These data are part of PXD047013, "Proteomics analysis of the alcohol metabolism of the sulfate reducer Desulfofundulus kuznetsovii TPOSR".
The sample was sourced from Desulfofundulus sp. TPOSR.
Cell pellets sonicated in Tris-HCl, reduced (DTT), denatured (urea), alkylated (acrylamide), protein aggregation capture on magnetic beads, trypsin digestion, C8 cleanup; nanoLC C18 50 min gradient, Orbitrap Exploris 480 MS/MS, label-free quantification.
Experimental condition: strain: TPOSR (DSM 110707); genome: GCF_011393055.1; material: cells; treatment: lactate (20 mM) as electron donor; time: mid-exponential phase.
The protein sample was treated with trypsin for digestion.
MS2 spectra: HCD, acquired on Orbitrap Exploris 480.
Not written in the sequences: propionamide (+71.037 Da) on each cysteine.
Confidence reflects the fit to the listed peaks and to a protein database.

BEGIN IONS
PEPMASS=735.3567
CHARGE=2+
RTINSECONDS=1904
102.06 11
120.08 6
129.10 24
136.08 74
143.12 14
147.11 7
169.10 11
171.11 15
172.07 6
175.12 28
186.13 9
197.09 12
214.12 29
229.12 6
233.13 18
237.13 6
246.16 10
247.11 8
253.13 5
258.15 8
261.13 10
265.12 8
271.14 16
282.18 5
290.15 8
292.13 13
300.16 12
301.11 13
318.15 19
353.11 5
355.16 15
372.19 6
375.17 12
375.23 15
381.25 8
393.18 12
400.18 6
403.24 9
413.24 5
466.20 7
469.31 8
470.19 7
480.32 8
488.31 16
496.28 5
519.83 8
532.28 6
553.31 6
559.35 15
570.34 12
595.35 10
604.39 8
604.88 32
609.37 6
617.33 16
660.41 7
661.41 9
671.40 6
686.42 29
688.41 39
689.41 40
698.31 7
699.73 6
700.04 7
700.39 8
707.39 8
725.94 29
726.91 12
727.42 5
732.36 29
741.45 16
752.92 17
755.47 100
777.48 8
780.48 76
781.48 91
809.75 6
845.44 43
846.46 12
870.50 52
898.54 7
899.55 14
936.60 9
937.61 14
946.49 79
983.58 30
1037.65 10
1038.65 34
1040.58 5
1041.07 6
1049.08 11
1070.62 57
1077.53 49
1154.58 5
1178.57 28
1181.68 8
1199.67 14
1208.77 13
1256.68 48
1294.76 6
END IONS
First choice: GAYTMTLDEIEAR
Assignment confidence: confident
Modified residues: none
Formula: C62H100N16O23S
Calculated mass: 1468.6868 Da
Mass error: +8.2 ppm
Intensity explained: 23%
Bond coverage: 8 of 12
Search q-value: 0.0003
Observed mass: 1468.699 Da
Order not fixed by the main ion series: G1-Y3, E9-E11
Marked peaks: 946.49: y8; 136.08: imm. Y; 1077.53: y9; 845.44: y7; 732.36: y6; 175.12: y1; 1178.57: y10; 617.33: y5; 292.13: b3; 375.17: b4-18; 393.18: b4; 102.06: imm. E; 246.16: y2
Further peaks fit a co-eluting peptide: VNGESLDPVALVEK, 2+, precursor 735.40. Ions: 147.11: y1; 214.12: b2; 271.14: b3; 375.23: y3; 400.18: b4; 488.31: y4; 559.35: y5; 755.47: y7; 870.50: y8; 983.58: y9; 1070.62: y10; 1256.68: y12